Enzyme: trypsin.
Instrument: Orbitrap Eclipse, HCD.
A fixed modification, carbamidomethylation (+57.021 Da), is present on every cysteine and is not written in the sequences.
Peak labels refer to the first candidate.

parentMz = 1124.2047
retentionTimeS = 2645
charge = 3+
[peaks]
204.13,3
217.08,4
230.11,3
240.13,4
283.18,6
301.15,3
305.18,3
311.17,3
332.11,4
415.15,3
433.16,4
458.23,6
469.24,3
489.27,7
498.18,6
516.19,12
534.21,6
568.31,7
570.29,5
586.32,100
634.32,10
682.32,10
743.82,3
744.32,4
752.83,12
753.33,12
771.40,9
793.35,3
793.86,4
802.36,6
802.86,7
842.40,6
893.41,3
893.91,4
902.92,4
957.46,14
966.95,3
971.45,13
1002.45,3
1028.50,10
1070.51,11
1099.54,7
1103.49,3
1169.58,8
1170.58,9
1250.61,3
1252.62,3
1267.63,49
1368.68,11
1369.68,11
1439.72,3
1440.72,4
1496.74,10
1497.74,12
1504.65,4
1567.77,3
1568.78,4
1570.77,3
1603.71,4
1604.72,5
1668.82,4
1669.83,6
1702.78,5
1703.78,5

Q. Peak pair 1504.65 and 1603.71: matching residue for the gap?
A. The gap equals 99.06 and corresponds to valine (V), which has a residue mass of 99.07.

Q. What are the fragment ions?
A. 204.13 y2; 305.18 y3; 489.27 y5; 586.32 y6; 771.40 y8; 957.46 y10; 1028.50 y11; 1099.54 y12; 1170.58 y13; 1267.63 y14; 634.32 y14 2+; 1368.68 y15; 1439.72 y16; 1496.74 y17; 1567.77 y18; 1668.82 y19; 217.08 b2; 332.11 b3; 433.16 b4; 534.21 b5; 1002.45 b10; 1103.49 b11; 1504.65 b15; 752.83 b15 2+; 1603.71 b16; 802.36 b16 2+; 1702.78 b17; 568.31 y6-H2O; 1250.61 y14-NH3; 415.15 b4-H2O; 516.19 b5-H2O; 743.82 b15-H2O 2+; 793.35 b16-H2O 2+; 893.41 b18-H2O 2+; 230.11 TAG internal; 240.13 PAA internal; 283.18 PGK internal; 301.15 GKD internal; 311.17 PAAA internal; 469.24 PGKDA internal; 570.29 PGKDAT internal; 744.32 b15-H2O 2+ iso1; 753.33 b15 2+ iso1; 793.86 b16-H2O 2+ iso1; 802.86 b16 2+ iso1; 893.91 b18-H2O 2+ iso1; 1369.68 y15 iso1; 1440.72 y16 iso1; 1497.74 y17 iso1; 1568.78 y18 iso1; 1604.72 b16 iso1; 1669.83 y19 iso1; 1703.78 b17 iso1

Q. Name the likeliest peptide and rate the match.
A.
* SEDTTPGKDATSGQEVVTAGATPAAAGEGQPPSTGK, 0.99

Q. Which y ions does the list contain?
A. y2, y3, y5, y6, y8, y10, y11, y12, y13, y14, y15, y16, y17, y18 and y19.

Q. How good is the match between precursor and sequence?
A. Error in ppm: +3.4 (calculated m/z 1124.2009).

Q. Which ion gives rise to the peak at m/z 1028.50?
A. The signal at m/z 1028.50 corresponds to y11, namely the last 11 residues (AGEGQPPSTGK), charge 1+.